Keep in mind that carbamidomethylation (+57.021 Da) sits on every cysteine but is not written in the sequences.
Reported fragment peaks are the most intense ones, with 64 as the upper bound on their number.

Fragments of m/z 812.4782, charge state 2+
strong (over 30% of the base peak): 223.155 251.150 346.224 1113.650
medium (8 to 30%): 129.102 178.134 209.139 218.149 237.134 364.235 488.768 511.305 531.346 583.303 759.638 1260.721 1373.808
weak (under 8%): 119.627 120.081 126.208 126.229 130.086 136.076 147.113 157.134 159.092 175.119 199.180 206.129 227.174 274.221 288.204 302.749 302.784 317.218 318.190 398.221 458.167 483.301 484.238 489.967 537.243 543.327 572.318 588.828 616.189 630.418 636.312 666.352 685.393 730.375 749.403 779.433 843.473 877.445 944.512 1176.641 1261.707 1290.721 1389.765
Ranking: {"HIIFPADTVVTIVAK": "99%"}
Mods: none; Calculated monoisotopic mass: 1622.9396 Da; Share of listed intensity explained: 70%; Source protein: Ataxin-2 homolog (Atx2, Q8SWR8); Species: Drosophila melanogaster; Precursor neutral mass: 1622.942 Da
Matched peaks: y1 147.113 | y2 218.149 | y3 317.218 | y5 531.346 | y6 630.418 | y11 1113.650 | y12 1260.721 | y13 1373.808 | b2 251.150 | b3 364.235 | b4 511.305 | y1-H2O 129.102 | y1-NH3 130.086 | b3-H2O 346.224 | b9-H2O++ 488.768 | b11-H2O 1176.641 | b11-H2O++ 588.828 | a2 223.155 | internal II-CO 199.180 | internal II 227.174 | internal PADTV 484.238 | imm(F) 120.081

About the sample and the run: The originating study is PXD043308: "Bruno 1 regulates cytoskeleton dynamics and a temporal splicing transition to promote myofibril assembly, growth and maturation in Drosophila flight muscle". The specimen is from Drosophila melanogaster. Experimental condition: material: flight muscle. Digestion was done with trypsin. Setup: Q Exactive HF, HCD.